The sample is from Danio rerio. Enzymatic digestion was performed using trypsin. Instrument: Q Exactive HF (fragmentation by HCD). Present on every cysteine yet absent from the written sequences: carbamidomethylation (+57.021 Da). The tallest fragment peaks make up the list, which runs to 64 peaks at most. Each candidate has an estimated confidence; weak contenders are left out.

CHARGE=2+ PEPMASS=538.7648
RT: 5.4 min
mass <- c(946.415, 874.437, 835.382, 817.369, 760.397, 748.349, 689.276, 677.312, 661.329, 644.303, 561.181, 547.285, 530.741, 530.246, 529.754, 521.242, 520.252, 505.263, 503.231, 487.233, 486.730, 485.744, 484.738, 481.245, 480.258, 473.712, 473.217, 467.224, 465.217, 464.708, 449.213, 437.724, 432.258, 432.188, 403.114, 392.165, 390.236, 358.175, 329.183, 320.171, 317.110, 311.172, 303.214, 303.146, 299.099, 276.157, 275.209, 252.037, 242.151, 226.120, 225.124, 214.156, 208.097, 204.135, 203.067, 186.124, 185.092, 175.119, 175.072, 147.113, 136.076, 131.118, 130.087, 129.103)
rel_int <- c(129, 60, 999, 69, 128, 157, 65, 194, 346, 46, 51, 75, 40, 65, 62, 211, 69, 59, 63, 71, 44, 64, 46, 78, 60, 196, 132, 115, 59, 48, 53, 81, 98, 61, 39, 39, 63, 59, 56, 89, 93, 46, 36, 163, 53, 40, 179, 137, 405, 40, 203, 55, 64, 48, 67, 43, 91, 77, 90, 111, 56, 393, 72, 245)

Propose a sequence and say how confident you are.
1) LQSAGDDDKK, probability 99%

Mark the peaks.
129.103 -> y1-H2O; 130.087 -> y1-NH3; 147.113 -> y1; 214.156 -> a2; 225.124 -> b2-NH3; 242.151 -> b2; 275.209 -> y2; 311.172 -> b3-H2O; 329.183 -> b3; 390.236 -> y3; 403.114 -> internal GDDD; 473.217 -> y9-H2O++; 473.712 -> y9-NH3++; 505.263 -> y4; 677.312 -> y6; 748.349 -> y7; 817.369 -> y8-H2O; 835.382 -> y8; 946.415 -> y9-NH3
Probable second peptide in the scan: DSNVNDERK/2 at m/z 538.75, with 203.067 -> b2; 303.214 -> y2; 317.110 -> b3; 432.258 -> y3; 547.285 -> y4; 661.329 -> y5; 760.397 -> y6; 874.437 -> y7